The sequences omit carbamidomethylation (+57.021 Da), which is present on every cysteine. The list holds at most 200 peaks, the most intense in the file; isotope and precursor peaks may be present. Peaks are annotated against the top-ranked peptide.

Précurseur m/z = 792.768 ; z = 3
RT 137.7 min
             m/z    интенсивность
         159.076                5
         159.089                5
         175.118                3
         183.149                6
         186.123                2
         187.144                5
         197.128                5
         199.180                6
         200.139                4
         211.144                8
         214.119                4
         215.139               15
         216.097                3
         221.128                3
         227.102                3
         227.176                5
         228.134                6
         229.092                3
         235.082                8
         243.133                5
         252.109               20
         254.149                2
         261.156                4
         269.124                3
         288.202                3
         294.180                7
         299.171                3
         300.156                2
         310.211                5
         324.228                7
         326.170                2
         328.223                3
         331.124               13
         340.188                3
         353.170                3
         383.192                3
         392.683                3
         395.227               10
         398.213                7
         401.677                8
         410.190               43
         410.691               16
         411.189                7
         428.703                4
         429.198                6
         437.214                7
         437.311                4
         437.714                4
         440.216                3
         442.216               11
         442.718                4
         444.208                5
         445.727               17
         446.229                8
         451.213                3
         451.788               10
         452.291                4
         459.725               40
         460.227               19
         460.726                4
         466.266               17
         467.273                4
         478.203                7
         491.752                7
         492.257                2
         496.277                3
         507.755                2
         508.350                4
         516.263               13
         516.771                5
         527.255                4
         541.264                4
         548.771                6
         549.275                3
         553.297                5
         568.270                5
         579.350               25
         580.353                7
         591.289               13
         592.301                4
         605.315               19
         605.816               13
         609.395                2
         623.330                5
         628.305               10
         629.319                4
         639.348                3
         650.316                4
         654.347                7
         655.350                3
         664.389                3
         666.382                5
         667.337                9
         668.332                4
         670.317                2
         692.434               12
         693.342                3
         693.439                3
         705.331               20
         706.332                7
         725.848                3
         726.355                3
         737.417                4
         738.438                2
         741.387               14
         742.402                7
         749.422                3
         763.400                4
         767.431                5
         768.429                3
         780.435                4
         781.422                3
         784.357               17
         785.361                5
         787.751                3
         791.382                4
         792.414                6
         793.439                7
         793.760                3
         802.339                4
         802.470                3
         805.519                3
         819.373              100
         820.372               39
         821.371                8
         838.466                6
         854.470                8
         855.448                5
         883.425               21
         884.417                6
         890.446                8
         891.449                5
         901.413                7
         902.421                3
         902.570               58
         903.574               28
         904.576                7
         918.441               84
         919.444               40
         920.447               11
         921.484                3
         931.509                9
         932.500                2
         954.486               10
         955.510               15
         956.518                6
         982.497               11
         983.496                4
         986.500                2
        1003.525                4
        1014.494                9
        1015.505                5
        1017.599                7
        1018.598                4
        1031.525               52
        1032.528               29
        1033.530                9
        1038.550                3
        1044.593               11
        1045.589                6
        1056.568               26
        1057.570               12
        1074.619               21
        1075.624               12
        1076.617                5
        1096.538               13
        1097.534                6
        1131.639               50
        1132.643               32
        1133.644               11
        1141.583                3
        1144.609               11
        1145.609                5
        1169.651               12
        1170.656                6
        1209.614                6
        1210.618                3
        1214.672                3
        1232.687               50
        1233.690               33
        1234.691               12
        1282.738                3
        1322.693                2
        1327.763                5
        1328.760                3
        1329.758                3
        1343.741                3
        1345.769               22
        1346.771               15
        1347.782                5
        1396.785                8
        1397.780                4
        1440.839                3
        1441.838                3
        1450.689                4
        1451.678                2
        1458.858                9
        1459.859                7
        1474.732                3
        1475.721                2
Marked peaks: 819.373 b7, 918.441 b8, 902.570 y8, 1031.525 b9, 1232.687 y12, 1131.639 y11, 410.190 b7^2, 459.725 b8^2, 919.444 b8 M+1, 820.372 b7 M+1, 1233.690 y12 M+1, 1132.643 y11 M+1, 1032.528 b9 M+1, 903.574 y8 M+1, 579.350 y5, 1345.769 y13, 1074.619 y10, 705.331 b6, 252.109 b2, 460.227 b8^2 M+1, 466.266 y4, 410.691 b7^2 M+1, 1346.771 y13 M+1, 215.139 int(LT), 516.263 b9^2, 331.124 int(TGGD), 591.289 b5, 1075.624 y10 M+1, 692.434 y6, 1234.691 y12 M+2, 1144.609 b10, 920.447 b8 M+2, 1133.644 y11 M+2, 395.227 y3, 451.788 y8^2, 1458.858 y14, 667.337 int(PEINNV), 1033.530 b9 M+2, 1014.494 b9-NH3, 235.082 b2-NH3, 821.371 b7 M+2, 890.446 a8, 401.677 b7-NH3^2, 211.144 int(PL), 1017.599 y9, 904.576 y8 M+2, 478.203 b4, 324.228 int(PLI), 294.180 y2, 580.353 y5 M+1, 1459.859 y14 M+1, 706.332 b6 M+1, 901.413 b8-NH3, 199.180 int(LL-CO), 183.149 int(PL-CO), 228.134 int(IN), 1145.609 b10 M+1, 568.270 int(PEINN), 227.176 int(LL), 1327.763 y13-H2O, 891.449 a8 M+1, 197.128 int(LT-H2O), 623.330 b11^2, 1347.782 y13 M+2, 187.144 int(LT-CO), 310.211 int(LLT-H2O), 243.133 int(EI), 1015.505 b9-NH3 M+1, 159.076 int(TG), 214.119 int(NV), 1003.525 a9, 200.139 int(IN-CO), 437.311 int(PLIL), 1018.598 y9 M+1, 460.726 b8^2 M+2, 467.273 y4 M+1, 508.350 int(PLILA), 452.291 y8^2 M+1, 791.382 a7, 1474.732 b14, 216.097 int(TGG), 328.223 int(LLT), 1441.838 y14-NH3, 1328.760 y13-H2O M+1, 1440.839 y14-H2O, 902.421 b8-NH3 M+1, 805.519 y7, 229.092 int(NN), 451.213 b8-NH3^2, 353.170 b6^2, 1214.672 y12-H2O, 664.389 y13-H2O^2, 227.102 int(PE), 693.439 y6 M+1, 383.192 int(GDPL), 1329.758 y13-H2O M+2, 340.188 int(PEI), 609.395 int(PLILAT), 186.123 int(NV-CO), 507.755 b9-NH3^2, 326.170 int(DPL)
Candidates:
1. NHPEINNVLLTGGDPLILATFK 99%
PTMs: none
Monoisotopic mass: 2375.2849 Da
Share of listed intensity explained: 69%
Protein's organism: Aquifex aeolicus
Residues the ladder does not order: N1-H2, P3-E4, F21-K22

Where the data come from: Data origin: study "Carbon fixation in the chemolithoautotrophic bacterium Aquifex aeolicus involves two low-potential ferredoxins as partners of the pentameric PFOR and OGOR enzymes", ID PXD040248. Taxonomy: Aquifex aeolicus. The sample: strain: VF5; material: cells; medium: SME mineral medium with thiosulfate under H2/CO2; time: late exponential phase; extract: total protein extract (5% SDS), S-Trap digestion. Protein digestion was performed with trypsin. Run on Q Exactive, fragmented with HCD.